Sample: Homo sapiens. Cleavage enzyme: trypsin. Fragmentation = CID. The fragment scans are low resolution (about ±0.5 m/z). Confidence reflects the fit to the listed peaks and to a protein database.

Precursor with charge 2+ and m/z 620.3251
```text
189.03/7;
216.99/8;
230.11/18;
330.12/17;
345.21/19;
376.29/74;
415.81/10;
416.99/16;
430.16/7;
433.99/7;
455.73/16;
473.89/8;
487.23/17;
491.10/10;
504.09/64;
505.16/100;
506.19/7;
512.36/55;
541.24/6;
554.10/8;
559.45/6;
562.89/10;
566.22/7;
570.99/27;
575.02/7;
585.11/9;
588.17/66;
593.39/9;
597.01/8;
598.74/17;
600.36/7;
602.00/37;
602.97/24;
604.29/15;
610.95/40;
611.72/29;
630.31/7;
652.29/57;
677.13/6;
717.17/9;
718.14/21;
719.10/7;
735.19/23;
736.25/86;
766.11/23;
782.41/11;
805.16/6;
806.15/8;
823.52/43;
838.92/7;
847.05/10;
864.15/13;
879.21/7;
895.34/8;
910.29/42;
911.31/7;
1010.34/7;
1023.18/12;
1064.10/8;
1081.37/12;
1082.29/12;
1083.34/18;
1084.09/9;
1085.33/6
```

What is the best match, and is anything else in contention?
SELSGNFEK(tmt)
P(correct): 99%

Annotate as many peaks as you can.
189.03 -> a2, 216.99 -> b2, 330.12 -> b3, 376.29 -> y1, 416.99 -> b4, 455.73 -> y6^2, 487.23 -> y2-H2O, 505.16 -> y2, 506.19 -> y2 isotope, 512.36 -> y7^2, 570.99 -> b6-NH3, 588.17 -> b6, 610.95 -> p-H2O^2, 652.29 -> y3, 717.17 -> b7-H2O, 718.14 -> b7-NH3, 719.10 -> b7-NH3 isotope, 735.19 -> b7, 766.11 -> y4, 823.52 -> y5, 864.15 -> b8, 910.29 -> y6, 911.31 -> y6 isotope

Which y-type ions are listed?
y1, y2, y3, y4, y5, y6 and y7.

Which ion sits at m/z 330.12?
At m/z 330.12: b3, corresponding to the first 3 residues (SEL), charge 1+.

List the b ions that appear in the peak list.
b2, b3, b4, b6, b7 and b8.

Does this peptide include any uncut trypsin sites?
None were missed.